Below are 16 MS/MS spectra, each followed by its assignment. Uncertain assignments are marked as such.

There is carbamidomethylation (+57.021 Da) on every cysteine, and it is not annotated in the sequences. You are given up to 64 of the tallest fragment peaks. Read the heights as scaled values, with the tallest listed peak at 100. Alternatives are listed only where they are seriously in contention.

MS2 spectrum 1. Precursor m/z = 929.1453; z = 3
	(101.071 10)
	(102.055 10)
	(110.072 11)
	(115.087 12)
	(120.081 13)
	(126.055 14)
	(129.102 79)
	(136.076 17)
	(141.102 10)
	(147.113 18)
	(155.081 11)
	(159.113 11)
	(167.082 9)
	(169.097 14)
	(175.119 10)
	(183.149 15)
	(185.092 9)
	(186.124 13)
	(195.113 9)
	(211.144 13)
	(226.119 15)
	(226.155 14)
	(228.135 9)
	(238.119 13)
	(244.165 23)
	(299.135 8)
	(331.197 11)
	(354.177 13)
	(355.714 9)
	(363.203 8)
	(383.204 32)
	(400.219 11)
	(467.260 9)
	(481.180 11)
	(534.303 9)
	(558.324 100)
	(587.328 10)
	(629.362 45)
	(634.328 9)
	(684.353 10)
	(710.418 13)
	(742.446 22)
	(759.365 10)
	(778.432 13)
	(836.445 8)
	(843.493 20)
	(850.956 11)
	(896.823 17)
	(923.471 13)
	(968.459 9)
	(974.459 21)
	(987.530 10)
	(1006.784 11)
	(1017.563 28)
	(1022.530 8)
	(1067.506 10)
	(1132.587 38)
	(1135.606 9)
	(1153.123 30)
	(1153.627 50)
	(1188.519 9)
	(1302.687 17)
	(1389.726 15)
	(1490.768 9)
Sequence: GKQS[+79.9663]PPGPGKAPLTSGIDSSTLAPSNLK - high, 99%
Modifications: phosphorylation on S4 | Chemical formula: C117H198N33O43P | Intensity explained: 66%
Interpreted peaks: 147.11 y1 +K; 558.32 y5; 629.36 y6 +A; 742.45 y7 +L; 843.49 y8 +T; 1017.56 y10 +SS; 1132.59 y11 +D; 1302.69 y13 +GI; 1389.73 y14 +S; 1490.77 y15 +T; 850.96 y17²⁺ +PL; 1153.12 y24²⁺; 186.12 b2 +GK; 481.18 b4 +QS[+79.9663]; 129.10 y1-H2O; 169.10 b2-NH3; 383.20 b4-H3PO4; 634.33 b7-H3PO4; 987.53 b11-H3PO4; 1067.51 b11-H2O; 778.43 b17-H3PO4²⁺; 923.47 parent-NH3³⁺; 155.08 internal PG; 167.08 internal PS-H2O; 183.15 internal PL-CO; 185.09 internal PS; 195.11 internal PP; 211.14 internal PL; 228.14 internal NL; 299.14 internal PSN; 534.30 internal PPGPGK; 101.07 imm(Q); 1153.63 y24²⁺ 13C

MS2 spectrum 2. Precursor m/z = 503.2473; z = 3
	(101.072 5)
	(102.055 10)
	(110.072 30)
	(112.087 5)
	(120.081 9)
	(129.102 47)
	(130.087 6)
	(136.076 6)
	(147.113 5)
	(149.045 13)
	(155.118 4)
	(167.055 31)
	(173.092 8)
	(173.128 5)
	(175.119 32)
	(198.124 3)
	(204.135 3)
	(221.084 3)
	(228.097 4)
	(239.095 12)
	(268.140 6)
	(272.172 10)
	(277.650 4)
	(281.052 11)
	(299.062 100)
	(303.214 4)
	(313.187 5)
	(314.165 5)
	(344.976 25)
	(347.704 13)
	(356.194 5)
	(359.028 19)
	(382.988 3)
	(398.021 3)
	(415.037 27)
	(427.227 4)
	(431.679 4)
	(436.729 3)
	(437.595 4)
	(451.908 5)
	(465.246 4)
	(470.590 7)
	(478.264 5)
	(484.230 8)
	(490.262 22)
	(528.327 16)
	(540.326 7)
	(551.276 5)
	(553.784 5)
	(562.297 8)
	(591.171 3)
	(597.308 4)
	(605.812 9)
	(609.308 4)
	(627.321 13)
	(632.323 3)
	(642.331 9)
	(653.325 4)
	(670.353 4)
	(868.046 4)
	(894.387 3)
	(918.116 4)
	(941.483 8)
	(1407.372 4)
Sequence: KSAS[+79.9663]LSNLHSLDR - medium, 75%; KS[+79.9663]ASLSNLHSLDR - very low, 15%; KSASLS[+79.9663]NLHSLDR - very low, 5%
The fragments leave the site open.
Interpreted peaks (first sequence): 175.12 y1 +R; 490.26 y4 +SLD; 627.32 y5 +H; 314.17 y5²⁺; 941.48 y8 +SNL; 609.31 y5-H2O; 562.30 y10-H3PO4²⁺; 198.12 b2-H2O; 356.19 b4-H3PO4; 670.35 b7-H3PO4; 470.59 parent-H3PO4³⁺; 110.07 imm(H); 112.09 imm(R-NH3)

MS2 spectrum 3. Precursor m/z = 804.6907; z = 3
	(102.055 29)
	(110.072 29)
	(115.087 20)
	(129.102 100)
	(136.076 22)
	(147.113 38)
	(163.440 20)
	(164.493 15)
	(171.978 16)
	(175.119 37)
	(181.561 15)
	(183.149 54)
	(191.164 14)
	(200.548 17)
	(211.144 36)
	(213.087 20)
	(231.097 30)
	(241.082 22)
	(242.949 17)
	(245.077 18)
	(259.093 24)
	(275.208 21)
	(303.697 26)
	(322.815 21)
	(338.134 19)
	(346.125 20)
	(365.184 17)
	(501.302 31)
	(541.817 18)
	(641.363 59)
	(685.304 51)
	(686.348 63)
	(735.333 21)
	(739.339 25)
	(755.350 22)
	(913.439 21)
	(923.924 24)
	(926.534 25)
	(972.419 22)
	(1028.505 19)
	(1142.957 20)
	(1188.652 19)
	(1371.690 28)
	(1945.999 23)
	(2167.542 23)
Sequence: unidentified

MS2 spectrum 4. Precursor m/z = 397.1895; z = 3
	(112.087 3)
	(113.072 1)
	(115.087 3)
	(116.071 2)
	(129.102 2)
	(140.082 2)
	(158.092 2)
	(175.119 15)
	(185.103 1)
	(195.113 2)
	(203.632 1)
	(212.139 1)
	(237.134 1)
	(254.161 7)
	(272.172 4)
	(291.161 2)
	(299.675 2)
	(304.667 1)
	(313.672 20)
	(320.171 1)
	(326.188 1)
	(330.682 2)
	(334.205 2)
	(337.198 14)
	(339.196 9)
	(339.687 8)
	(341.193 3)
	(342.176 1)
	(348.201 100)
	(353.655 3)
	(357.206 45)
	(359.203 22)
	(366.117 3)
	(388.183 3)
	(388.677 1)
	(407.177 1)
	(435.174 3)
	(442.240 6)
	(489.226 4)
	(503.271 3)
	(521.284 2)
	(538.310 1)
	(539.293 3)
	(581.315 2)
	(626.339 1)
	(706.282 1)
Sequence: unidentified

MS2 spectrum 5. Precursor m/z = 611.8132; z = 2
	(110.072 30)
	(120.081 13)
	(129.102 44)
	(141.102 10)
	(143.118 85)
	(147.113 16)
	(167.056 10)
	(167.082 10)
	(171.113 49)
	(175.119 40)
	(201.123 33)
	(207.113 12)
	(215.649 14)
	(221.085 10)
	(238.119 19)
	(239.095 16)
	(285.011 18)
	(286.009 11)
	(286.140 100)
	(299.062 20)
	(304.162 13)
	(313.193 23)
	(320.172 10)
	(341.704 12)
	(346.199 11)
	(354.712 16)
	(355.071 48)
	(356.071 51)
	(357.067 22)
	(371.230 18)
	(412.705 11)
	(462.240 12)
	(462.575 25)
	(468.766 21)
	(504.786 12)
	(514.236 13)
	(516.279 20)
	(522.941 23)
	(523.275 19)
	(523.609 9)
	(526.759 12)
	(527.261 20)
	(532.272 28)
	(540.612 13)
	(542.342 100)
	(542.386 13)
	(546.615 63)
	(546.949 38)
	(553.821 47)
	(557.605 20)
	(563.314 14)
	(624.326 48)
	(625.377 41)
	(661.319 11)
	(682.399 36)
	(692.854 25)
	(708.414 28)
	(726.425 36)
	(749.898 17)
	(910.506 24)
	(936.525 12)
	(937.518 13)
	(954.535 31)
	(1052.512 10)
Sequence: AVDITT[+79.9663]PKAAR - high, 99%
Modifications: phosphorylation on T6 | Chemical formula: C49H88N15O19P | Intensity explained: 33%
Interpreted peaks: 175.12 y1 +R; 542.34 y5; 412.71 y7²⁺ +TT[+79.9663]; 1052.51 y9 +DI; 526.76 y9²⁺; 171.11 b2 +AV; 286.14 b3 +D; 625.38 y6-H3PO4; 313.19 y6-H3PO4²⁺; 726.43 y7-H3PO4; 954.54 y9-H3PO4; 143.12 a2

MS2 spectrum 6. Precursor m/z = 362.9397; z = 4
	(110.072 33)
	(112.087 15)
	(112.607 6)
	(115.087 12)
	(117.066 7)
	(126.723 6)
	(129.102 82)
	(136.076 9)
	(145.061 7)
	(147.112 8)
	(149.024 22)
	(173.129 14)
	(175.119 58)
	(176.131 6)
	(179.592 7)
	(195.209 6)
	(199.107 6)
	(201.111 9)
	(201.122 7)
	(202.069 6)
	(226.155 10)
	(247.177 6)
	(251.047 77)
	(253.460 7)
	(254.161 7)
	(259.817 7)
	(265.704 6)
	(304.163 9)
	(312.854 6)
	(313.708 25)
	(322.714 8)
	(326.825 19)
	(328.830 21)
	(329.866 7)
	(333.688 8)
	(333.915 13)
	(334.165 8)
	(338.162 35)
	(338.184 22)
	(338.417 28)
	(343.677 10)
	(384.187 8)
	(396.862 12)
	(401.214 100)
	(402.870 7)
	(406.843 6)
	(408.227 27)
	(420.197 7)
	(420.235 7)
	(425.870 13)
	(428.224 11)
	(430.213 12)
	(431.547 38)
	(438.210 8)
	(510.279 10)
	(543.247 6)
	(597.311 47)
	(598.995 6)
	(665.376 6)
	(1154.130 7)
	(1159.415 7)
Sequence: no peptide assigned

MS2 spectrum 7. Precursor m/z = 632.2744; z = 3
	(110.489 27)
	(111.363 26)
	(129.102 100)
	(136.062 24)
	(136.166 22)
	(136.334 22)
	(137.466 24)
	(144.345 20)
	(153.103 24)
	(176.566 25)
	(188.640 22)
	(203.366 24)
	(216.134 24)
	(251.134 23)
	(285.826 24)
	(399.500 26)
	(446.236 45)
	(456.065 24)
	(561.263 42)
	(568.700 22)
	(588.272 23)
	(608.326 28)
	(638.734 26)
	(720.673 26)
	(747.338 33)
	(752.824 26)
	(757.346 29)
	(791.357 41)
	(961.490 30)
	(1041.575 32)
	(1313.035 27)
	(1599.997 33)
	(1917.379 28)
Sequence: none found

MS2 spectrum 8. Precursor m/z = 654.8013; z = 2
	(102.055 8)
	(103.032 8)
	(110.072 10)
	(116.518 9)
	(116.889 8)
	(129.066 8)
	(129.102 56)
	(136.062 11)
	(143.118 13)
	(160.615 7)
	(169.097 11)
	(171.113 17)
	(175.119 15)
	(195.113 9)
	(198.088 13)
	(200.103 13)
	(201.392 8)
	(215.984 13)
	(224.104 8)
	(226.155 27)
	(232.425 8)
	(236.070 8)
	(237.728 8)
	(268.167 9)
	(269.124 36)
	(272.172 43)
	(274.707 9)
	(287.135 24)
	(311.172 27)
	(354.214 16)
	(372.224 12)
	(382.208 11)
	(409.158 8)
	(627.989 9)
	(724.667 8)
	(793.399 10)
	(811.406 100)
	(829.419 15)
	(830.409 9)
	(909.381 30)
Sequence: not identified

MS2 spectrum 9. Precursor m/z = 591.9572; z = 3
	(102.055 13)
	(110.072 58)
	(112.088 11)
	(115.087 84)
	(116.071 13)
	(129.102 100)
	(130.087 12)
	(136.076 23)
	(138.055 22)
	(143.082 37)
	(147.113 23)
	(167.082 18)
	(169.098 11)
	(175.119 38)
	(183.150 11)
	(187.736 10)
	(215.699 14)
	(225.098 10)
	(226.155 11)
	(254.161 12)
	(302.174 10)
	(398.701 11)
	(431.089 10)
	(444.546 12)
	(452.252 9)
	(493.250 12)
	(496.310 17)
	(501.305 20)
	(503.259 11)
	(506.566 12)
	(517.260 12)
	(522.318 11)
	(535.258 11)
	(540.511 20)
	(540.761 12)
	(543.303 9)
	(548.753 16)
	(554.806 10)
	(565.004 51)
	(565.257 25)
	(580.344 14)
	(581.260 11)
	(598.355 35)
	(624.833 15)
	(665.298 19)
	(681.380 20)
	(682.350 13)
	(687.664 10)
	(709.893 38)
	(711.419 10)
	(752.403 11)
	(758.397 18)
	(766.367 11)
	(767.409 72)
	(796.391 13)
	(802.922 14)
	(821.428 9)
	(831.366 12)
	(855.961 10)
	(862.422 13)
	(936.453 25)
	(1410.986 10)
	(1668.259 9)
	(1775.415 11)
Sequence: no confident match

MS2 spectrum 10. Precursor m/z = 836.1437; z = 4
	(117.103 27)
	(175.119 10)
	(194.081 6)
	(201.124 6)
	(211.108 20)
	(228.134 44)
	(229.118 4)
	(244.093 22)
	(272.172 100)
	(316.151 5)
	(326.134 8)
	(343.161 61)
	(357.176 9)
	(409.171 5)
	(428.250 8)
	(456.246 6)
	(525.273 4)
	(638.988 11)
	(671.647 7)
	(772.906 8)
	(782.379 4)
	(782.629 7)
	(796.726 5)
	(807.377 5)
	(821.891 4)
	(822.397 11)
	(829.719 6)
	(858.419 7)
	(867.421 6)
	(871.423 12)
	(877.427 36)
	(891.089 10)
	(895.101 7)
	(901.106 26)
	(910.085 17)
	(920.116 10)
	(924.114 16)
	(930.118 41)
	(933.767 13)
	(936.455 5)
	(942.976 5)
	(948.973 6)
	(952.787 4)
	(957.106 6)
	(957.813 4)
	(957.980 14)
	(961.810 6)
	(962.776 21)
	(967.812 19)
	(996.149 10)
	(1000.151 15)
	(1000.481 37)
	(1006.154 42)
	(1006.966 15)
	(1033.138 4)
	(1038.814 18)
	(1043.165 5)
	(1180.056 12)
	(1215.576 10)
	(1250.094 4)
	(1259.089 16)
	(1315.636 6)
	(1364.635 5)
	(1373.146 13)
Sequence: unassigned

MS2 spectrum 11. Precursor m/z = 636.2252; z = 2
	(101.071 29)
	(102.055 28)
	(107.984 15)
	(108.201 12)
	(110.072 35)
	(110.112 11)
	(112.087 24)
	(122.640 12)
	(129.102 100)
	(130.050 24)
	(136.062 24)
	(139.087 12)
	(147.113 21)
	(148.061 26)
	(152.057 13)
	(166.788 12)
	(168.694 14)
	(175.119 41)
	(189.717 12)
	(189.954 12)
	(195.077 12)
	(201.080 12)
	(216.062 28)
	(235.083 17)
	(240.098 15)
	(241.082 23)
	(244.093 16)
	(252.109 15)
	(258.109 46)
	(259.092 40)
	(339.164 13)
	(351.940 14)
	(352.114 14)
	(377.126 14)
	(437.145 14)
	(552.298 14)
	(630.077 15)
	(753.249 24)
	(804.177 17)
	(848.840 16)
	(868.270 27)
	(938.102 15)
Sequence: no confident match

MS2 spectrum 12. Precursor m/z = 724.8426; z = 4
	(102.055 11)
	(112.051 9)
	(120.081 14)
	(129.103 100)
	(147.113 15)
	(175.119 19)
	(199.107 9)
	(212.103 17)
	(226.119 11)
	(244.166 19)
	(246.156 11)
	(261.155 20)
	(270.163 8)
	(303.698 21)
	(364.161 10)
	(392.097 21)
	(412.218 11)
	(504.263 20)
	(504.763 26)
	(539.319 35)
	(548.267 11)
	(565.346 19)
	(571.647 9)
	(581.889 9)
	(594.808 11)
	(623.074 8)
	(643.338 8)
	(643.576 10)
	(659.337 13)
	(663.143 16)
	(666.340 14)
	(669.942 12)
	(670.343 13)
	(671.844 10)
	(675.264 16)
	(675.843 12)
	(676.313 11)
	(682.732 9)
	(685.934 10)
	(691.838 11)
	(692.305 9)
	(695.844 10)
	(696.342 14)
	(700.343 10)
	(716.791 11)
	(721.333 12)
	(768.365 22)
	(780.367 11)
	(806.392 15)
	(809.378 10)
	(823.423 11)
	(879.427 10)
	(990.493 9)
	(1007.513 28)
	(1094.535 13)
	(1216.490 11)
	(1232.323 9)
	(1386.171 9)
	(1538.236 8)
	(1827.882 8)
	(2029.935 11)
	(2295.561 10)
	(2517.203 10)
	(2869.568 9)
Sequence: unidentified

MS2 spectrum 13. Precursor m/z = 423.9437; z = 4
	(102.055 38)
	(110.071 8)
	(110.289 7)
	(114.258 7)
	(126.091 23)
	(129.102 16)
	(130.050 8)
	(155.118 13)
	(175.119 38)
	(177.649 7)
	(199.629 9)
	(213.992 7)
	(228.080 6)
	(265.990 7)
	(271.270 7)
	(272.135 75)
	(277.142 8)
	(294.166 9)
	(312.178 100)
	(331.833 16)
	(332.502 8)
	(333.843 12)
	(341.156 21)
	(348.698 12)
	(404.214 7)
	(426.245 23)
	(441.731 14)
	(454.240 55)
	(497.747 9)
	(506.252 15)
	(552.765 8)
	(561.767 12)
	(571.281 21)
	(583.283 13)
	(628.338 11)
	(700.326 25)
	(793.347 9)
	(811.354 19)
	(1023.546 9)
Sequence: unassigned

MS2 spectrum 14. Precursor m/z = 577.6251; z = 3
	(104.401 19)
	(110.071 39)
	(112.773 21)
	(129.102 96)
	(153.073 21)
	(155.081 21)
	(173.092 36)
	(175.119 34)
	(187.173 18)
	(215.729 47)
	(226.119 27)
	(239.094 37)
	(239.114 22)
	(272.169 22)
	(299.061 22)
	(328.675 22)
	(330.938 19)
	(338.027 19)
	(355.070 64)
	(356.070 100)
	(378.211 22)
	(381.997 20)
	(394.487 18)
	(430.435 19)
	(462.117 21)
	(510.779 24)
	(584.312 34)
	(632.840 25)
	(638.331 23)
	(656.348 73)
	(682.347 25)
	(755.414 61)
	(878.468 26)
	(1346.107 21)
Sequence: not identified

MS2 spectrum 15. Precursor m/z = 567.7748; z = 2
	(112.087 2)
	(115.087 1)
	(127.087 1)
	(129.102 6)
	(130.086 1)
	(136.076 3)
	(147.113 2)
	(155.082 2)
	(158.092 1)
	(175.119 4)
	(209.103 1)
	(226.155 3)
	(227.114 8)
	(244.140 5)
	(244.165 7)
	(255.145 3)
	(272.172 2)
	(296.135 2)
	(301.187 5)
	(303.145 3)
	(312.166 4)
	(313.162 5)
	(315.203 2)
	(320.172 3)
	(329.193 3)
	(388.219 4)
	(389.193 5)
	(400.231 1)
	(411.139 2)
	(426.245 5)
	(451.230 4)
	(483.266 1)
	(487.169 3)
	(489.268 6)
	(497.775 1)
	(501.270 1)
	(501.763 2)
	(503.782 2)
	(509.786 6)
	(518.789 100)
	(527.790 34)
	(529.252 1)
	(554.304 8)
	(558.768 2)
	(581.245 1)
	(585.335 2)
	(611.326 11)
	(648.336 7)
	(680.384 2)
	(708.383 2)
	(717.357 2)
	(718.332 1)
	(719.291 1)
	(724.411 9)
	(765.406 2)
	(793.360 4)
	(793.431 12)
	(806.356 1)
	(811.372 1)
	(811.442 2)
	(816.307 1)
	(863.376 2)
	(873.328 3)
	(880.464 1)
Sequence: SRS[+79.9663]LGPGAGPR - fairly high, 95%
Modifications: phosphorylation on S3 | Chemical formula: C43H76N17O17P | Intensity explained: 59%
Interpreted peaks: 175.12 y1 +R; 272.17 y2 +P; 329.19 y3 +G; 400.23 y4 +A; 554.30 y6 +PG; 611.33 y7 +G; 724.41 y8 +L; 244.14 b2 +SR; 411.14 b3 +S[+79.9663]; 581.25 b5 +LG; 806.36 b8 +PGA; 863.38 b9 +G; 158.09 y1-NH3; 255.15 y2-NH3; 312.17 y3-NH3; 793.43 y9-H3PO4; 227.11 b2-NH3; 313.16 b3-H3PO4; 426.25 b4-H3PO4; 483.27 b5-H3PO4; 708.38 b8-H3PO4; 765.41 b9-H3PO4; 518.79 parent-H3PO4²⁺; 558.77 parent-H2O²⁺; 127.09 internal GP-CO; 155.08 internal GP; 112.09 imm(R-NH3)

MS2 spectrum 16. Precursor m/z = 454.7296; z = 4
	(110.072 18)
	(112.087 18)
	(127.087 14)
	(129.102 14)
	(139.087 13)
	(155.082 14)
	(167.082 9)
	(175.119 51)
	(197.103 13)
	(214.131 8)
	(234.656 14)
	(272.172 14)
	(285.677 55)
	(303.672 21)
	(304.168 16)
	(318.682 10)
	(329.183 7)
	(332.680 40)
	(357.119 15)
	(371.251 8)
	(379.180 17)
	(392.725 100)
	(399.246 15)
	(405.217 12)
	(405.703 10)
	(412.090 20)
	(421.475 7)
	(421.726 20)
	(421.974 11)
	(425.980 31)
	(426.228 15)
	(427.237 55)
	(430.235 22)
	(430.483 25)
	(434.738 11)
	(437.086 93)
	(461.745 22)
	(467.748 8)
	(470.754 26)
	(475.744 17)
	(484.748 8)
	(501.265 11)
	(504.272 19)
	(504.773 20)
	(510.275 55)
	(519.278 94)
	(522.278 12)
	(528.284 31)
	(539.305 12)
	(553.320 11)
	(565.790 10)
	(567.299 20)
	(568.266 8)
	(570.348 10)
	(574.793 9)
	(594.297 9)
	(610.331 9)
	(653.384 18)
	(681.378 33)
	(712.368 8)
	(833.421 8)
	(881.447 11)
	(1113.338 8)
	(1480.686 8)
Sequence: GRKGPGQPSS[+79.9663]PQRLDR - fairly high, 95%
Modifications: phosphorylation on S10 | Chemical formula: C71H123N28O26P | Intensity explained: 43%
Interpreted peaks: 175.12 y1 +R; 392.73 y6²⁺; 568.27 y9²⁺ +PSS[+79.9663]; 379.18 y9³⁺; 214.13 b2 +GR; 399.25 b4 +KG; 553.32 b6 +PG; 681.38 b7 +Q; 427.24 y7-H3PO4²⁺; 470.75 y8-H3PO4²⁺; 519.28 y9-H3PO4²⁺; 197.10 b2-NH3; 332.68 b7-NH3²⁺; 467.75 b10-H3PO4²⁺; 371.25 a4; 653.38 a7; 430.24 parent-H3PO4⁴⁺; 610.33 internal PQRLD; 112.09 imm(R-NH3); 430.48 parent-H3PO4⁴⁺ 13C

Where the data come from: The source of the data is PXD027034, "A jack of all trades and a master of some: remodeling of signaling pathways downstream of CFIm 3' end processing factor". Organism(s): Homo sapiens. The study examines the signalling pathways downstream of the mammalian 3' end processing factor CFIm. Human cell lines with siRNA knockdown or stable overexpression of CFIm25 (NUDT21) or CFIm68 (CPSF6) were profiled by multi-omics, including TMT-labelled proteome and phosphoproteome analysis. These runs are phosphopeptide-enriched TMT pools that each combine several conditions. The instrument in this experiment was Q Exactive HF.